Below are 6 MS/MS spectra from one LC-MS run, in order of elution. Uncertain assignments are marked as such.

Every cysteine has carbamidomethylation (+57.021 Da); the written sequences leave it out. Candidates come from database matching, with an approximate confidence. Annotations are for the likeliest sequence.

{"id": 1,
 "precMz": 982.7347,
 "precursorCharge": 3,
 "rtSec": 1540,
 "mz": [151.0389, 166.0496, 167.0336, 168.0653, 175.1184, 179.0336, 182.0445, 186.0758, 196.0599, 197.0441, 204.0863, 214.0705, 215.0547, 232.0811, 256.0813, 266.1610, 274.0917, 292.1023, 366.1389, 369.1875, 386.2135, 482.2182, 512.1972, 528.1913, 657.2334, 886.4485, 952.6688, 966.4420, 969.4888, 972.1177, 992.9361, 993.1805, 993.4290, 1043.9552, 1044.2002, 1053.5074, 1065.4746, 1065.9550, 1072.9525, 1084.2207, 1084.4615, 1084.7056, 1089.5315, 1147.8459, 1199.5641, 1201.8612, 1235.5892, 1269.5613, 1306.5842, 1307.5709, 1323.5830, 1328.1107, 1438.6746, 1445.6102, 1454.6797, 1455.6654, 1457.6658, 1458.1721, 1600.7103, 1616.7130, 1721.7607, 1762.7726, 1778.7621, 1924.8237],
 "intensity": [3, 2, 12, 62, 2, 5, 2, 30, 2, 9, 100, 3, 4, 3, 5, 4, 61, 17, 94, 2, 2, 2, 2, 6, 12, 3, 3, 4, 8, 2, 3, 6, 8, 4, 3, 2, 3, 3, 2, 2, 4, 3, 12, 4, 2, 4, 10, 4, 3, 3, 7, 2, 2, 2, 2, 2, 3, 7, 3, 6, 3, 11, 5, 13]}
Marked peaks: y1 +R 175.1184, y3 +PN 386.2135, y3-NH3 369.1875, HexNAc-2H2O oxonium 168.0653, HexNAc-H2O oxonium 186.0758, HexNAc oxonium 204.0863, NeuAc-H2O oxonium 274.0917, NeuAc oxonium 292.1023, HexHexNAc oxonium 366.1389, HexHexNAcFuc oxonium 512.1972, Hex2HexNAc oxonium 528.1913, HexHexNAcNeuAc oxonium 657.2334, Y0 886.4485, Y1 1089.5315, Y1+Fuc 1235.5892, Y2+Fuc 1438.6746, Y3 1454.6797, Y4 1616.7130, Y5 1778.7621
Putative IDs:
#1 N[Glycan:HexNAc4Hex5Fuc1NeuAc1]WSLPNR: fairly high

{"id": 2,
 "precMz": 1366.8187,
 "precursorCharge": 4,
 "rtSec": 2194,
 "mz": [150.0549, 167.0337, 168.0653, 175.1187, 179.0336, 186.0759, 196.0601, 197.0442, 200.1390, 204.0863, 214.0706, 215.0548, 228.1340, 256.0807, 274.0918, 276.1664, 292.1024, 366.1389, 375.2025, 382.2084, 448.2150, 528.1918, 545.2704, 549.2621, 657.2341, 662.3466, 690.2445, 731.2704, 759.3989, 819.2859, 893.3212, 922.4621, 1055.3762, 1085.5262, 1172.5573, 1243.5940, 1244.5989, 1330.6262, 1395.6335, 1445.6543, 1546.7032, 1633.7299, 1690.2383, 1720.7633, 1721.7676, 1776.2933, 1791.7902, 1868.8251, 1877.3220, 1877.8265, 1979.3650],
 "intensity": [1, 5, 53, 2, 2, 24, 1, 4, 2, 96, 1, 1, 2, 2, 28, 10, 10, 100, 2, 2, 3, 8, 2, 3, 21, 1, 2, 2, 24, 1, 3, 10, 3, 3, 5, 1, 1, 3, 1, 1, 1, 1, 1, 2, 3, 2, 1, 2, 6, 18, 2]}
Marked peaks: -
Putative IDs: unidentified

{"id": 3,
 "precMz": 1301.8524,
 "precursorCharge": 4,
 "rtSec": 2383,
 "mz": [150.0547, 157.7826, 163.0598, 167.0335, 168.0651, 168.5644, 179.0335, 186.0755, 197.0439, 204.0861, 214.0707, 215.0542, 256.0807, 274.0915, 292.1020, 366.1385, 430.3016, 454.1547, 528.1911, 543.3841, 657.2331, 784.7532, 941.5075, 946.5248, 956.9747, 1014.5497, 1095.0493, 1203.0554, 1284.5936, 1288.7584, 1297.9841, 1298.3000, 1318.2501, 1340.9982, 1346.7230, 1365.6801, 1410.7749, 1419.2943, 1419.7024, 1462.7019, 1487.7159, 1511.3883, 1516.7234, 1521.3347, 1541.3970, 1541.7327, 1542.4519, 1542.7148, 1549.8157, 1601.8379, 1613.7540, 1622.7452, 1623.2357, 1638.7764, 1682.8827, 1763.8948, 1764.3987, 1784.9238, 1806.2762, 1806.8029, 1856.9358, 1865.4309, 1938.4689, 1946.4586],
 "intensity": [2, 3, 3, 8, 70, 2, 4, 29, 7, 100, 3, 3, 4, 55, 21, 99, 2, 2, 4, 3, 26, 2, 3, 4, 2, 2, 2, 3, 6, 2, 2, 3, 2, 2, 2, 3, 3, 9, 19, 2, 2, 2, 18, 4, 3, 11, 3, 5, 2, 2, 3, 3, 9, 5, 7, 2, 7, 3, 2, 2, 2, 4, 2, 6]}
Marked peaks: -
Putative IDs: none found

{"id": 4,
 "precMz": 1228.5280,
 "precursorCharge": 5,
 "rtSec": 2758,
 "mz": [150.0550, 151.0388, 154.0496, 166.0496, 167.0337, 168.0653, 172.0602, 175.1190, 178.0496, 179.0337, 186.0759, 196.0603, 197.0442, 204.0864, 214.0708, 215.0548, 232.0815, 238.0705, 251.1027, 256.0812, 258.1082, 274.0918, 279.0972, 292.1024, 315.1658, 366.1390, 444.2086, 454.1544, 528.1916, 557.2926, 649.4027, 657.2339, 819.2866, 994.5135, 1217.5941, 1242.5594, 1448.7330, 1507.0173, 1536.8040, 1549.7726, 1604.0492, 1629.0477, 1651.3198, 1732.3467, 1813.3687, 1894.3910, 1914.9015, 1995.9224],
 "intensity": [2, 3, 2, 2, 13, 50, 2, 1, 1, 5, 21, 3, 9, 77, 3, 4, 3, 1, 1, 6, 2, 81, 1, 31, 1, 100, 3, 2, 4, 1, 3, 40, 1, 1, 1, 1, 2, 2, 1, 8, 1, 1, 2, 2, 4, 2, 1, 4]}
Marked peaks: y1 +R 175.1190, y5 649.4027, y8 +TED 994.5135, b3 +SVQ 315.1658, b4 +E 444.2086, b5 +I 557.2926, HexNAc-2H2O oxonium 168.0653, HexNAc-H2O oxonium 186.0759, HexNAc oxonium 204.0864, NeuAc-H2O oxonium 274.0918, NeuAc oxonium 292.1024, HexHexNAc oxonium 366.1390, Hex2HexNAc oxonium 528.1916, HexHexNAcNeuAc oxonium 657.2339, Y1++ 1549.7726, Y2++ 1651.3198, Y3++ 1732.3467, Y4++ 1813.3687, Y5++ 1894.3910, int(QE) 258.1082
Putative IDs:
#1 SVQEIQATFFYFTPNKTEDTIFLR, glycosylated (about 3243 Da of glycan, composition uncertain): fairly high

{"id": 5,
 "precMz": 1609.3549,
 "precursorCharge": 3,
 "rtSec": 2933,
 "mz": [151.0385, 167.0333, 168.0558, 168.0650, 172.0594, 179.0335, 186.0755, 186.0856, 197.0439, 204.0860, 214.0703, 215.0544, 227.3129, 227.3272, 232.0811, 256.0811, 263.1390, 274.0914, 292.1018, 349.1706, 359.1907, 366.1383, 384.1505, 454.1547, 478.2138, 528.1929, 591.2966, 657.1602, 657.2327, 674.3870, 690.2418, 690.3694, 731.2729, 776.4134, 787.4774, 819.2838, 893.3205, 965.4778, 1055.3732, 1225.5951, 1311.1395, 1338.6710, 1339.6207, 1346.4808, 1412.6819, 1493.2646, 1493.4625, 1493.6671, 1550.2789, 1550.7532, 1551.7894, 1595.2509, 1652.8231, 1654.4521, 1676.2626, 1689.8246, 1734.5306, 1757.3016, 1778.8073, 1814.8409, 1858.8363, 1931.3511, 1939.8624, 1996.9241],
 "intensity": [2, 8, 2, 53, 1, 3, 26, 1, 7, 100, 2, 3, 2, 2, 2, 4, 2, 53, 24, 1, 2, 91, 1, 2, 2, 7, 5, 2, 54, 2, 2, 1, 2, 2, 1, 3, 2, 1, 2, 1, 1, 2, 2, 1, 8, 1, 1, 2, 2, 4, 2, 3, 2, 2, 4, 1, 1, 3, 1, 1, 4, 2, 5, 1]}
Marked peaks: y3 +DSK 349.1706, y4 +E 478.2138, y5 +L 591.2966, y6 +V 690.3694, y9 +SST 965.4778, b2 +VY 263.1390, b6 674.3870, b7 +I 787.4774, b10 +DCY 1225.5951, b11 +L 1338.6710, HexNAc-2H2O oxonium 168.0650, HexNAc-H2O oxonium 186.0755, HexNAc oxonium 204.0860, NeuAc-H2O oxonium 274.0914, NeuAc oxonium 292.1018, HexHexNAc oxonium 366.1383, Hex2HexNAc oxonium 528.1929, HexHexNAcNeuAc oxonium 657.2327, Y0++ 1311.1395, Y1++ 1412.6819, Y3++ 1595.2509, Y4++ 1676.2626, Y5++ 1757.3016, int(QG) 186.0856
Putative IDs:
#1 VYLQGLIDCYLFGN[Glycan:HexNAc4Hex5NeuAc2]SSTVLEDSK: fairly high

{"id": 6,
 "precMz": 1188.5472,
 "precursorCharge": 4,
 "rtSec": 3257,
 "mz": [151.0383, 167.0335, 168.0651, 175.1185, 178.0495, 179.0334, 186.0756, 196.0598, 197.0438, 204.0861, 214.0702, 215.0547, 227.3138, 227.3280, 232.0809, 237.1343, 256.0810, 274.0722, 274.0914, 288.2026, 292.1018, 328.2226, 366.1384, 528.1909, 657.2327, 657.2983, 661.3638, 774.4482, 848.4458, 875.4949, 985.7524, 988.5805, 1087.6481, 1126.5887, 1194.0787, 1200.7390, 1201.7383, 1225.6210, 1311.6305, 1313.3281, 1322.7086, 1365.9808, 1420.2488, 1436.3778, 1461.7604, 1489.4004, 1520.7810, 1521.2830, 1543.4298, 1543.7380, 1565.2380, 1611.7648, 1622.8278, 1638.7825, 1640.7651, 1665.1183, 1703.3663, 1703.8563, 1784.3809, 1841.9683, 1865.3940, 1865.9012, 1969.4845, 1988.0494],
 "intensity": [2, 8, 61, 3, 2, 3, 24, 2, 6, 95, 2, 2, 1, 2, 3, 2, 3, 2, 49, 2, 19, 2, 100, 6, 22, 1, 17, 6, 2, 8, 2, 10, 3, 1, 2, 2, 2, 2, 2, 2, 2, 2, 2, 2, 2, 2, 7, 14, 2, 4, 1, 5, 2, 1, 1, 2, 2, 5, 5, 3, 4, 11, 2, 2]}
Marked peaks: y1 +R 175.1185, y2 +L 288.2026, y5 +PFE 661.3638, y6 +L 774.4482, y7 +T 875.4949, y8 +I 988.5805, y9 +V 1087.6481, y10 +L 1200.7390, y16 1988.0494, b2 +VH 237.1343, HexNAc-2H2O oxonium 168.0651, HexNAc-H2O oxonium 186.0756, HexNAc oxonium 204.0861, NeuAc-H2O oxonium 274.0914, NeuAc oxonium 292.1018, HexHexNAc oxonium 366.1384, Hex2HexNAc oxonium 528.1909, HexHexNAcNeuAc oxonium 657.2327, Y1++ 1520.7810, Y4++ 1784.3809, Y5++ 1865.3940, int(ITL) 328.2226, y10 isotope 1201.7383, Y1++ isotope 1521.2830, Y5++ isotope 1865.9012
Putative IDs:
#1 VHN[Glycan:HexNAc4Hex5NeuAc1]GSEILFSYFQDLVITLPFELR: fairly high

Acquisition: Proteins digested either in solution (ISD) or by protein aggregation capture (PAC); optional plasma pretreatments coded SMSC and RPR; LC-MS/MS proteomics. Recorded for this sample: material: plasma. The sample was digested using trypsin. The peptide ions were fragmented by HCD.